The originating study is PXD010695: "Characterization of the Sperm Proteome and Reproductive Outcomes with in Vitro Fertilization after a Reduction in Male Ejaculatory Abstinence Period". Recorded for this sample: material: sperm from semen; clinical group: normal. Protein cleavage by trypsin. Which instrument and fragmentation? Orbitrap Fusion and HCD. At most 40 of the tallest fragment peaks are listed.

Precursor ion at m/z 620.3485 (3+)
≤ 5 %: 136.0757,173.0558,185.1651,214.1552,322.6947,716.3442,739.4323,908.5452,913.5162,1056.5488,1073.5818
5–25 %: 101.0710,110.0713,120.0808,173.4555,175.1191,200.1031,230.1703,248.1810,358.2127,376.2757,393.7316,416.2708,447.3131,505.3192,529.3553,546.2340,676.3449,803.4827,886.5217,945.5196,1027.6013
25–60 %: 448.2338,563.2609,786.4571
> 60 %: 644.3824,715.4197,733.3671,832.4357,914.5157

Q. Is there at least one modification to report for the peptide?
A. Yes, the peptide is modified: a TMT 6/10/11-plex tag on the N-terminus, deamidation on N12 and carbamidomethylation on C13.

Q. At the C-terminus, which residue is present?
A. Residue: arginine (R).

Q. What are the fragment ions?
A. 175.1191: y1, 448.2338: y3, 563.2609: y4, 676.3449: y5, 733.3671: y6, 832.4357: y7, 945.5196: y8, 1073.5818: y9, 416.2708: b2, 529.3553: b3, 644.3824: b4, 715.4197: b5, 786.4571: b6, 914.5157: b7, 1027.6013: b8, 546.2340: y4-NH3, 716.3442: y6-NH3, 1056.5488: y9-NH3, 886.5217: a7, 200.1031: internal AQ, 101.0710: imm(Q), 230.1703: tag ion

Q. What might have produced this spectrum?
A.
  [TMT6plex]-SVLDAAQIVGLN[Deamidated]C[Carbamidomethyl]LR, 99%

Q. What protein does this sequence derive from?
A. Heat shock protein 105 kDa (HSPH1, Q92598), residues 155 to 169.

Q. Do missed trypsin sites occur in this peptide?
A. Zero.